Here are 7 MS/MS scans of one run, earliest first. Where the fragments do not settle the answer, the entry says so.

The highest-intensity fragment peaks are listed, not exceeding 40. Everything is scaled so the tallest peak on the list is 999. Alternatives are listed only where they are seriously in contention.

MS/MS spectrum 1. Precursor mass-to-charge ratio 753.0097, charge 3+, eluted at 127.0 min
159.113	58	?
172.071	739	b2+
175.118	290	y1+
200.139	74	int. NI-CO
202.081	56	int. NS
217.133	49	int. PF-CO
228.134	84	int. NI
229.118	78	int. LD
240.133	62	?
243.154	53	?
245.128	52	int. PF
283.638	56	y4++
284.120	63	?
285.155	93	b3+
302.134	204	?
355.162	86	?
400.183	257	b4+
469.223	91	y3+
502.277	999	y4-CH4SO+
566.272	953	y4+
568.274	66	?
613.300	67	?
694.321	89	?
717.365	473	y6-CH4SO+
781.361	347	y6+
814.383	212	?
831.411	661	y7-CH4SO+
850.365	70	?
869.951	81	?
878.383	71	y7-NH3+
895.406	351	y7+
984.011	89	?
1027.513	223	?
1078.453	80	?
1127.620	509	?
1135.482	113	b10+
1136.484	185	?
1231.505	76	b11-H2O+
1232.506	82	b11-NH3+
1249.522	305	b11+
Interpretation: (cam)-GGLDFTKDDENINSQPFM(ox)R, 0.70

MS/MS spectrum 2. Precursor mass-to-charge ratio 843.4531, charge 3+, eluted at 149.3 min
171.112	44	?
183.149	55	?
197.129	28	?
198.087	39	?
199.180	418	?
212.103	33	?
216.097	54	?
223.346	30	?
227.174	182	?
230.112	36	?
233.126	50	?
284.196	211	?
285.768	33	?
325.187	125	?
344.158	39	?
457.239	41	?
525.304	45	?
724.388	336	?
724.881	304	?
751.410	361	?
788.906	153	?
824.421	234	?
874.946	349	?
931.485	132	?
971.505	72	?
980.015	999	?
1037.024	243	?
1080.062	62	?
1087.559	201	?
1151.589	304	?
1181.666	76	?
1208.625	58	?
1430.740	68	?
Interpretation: unknown

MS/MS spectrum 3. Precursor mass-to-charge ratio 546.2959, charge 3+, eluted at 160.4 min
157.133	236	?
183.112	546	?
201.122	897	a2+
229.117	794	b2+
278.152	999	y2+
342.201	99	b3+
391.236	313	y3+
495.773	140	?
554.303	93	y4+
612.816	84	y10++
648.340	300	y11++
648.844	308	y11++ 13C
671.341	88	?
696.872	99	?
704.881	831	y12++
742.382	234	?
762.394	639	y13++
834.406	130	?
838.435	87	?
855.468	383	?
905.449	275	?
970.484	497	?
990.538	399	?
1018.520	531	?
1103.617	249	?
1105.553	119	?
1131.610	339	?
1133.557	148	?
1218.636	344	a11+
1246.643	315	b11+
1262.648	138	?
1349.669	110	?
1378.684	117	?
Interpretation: LDLAGRELTNYLMK, 0.80

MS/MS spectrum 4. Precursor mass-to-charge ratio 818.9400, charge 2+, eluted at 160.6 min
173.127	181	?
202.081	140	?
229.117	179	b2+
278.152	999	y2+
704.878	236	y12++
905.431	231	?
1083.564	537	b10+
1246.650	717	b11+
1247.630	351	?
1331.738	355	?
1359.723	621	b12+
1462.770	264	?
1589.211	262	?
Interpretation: LDLAGRELTNYLMK, 0.70

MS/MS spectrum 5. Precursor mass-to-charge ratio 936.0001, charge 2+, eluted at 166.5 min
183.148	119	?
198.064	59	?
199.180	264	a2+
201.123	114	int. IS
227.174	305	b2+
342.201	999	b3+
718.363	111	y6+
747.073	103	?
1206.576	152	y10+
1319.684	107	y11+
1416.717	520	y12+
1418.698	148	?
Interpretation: LIDIPISNC(pam)INSEIQK, 0.35

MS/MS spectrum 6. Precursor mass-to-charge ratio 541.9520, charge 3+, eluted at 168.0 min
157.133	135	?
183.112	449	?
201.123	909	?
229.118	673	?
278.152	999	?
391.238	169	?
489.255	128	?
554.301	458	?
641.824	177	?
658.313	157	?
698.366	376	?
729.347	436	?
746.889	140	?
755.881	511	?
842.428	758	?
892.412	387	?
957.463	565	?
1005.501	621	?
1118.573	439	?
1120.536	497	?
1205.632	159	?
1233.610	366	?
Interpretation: none found

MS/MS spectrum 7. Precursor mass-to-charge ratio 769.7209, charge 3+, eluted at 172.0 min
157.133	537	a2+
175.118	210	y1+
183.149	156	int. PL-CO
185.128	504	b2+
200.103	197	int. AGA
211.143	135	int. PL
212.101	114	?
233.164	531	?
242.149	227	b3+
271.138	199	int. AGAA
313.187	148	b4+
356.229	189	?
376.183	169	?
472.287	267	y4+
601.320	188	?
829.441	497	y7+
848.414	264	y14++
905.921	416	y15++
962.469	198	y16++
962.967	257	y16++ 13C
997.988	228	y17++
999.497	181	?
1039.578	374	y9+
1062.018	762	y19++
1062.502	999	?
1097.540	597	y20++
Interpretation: IAGAALDVYENEPLEVESPLR with a sodium ion in place of a proton (+21.982 Da); the site is not settled, 0.90

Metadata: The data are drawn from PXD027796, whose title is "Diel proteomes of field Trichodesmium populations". Hand-picked colonies rinsed in filtered seawater, collected on 0.2 µm filters and flash frozen; SDS protein extraction, tube-gel trypsin digestion; 4 h C18 nanoLC gradient on a Q Exactive HF, MS1 m/z 380-1280, data-dependent acquisition. Conditions of this sample: organism: Trichodesmium; material: colonies of mixed morphology; setting: open ocean surface, subtropical Atlantic; extract: SDS protein extract, tryptic digest. Enzyme: trypsin. Data were collected on Q Exactive HF.